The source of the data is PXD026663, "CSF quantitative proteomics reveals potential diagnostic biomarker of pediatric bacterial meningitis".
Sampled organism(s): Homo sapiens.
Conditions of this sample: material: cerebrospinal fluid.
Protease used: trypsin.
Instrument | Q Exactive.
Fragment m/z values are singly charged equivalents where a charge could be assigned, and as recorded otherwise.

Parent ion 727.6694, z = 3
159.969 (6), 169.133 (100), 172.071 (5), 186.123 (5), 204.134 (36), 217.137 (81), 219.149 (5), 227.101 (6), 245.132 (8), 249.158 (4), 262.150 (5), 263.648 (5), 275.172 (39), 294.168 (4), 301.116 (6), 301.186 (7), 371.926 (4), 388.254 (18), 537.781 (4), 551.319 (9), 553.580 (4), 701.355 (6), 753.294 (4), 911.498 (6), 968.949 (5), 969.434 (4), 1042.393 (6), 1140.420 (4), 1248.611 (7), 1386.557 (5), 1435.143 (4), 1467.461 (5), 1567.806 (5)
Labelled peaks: 204.134 is y2 +GK; 275.172 is y3 +A; 388.254 is y4 +I; 551.319 is y5 +Y; 911.498 is y9; 968.949 is y19 2+; 245.132 is b2 +IM; 753.294 is b7; 1042.393 is b10 +AMS; 186.123 is y2-H2O; 217.137 is a2; 172.071 is internal-NG
Top hit: IMNGEADAMSLDGGFVYIAGK + a sodium ion in place of a proton (+21.982 Da) (site open)
Confidence: tentative
Alternative assignments: none